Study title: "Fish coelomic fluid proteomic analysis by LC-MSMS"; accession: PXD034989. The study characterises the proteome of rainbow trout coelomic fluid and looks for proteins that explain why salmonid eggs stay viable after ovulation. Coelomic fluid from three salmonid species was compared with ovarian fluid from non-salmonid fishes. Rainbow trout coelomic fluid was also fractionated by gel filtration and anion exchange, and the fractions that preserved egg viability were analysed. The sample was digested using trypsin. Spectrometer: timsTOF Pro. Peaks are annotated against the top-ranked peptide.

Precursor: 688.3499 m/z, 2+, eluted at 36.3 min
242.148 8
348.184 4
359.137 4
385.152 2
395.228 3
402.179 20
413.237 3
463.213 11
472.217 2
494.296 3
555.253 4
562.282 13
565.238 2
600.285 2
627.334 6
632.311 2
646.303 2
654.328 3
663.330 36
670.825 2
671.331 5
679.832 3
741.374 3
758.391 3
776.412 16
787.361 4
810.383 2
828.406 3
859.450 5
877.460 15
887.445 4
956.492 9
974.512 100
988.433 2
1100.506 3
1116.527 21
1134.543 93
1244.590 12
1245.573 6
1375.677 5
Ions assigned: y3 348.184; y4 463.213; y5 562.282; y6 663.330; y7 776.412; y8 877.460; y9 974.512; y10 1134.543; b2 242.148; b3 402.179; b5 600.285; y6-NH3 646.303; y8-H2O 859.450; y10-H2O 1116.527; y11-H2O 1244.590; y11-NH3 1245.573; b3-NH3 385.152; parent-NH3++ 679.832; parent 1375.677; C[+57.0215]PT internal 359.137; PTLT internal 413.237; C[+57.0215]PTL internal 472.217; PTLTVD internal 627.334
Potential peptides:
1) LQC[+57.0215]PTLTVDNSK: 0.99
Modifications: carbamidomethylation on C3
Monoisotopic mass: 1374.6813 Da
Error: +2.9 ppm
Backbone bonds with an ion: 8 of 11
Measured neutral mass: 1374.685 Da
Stretches of unproven order: L1-Q2, N10-K12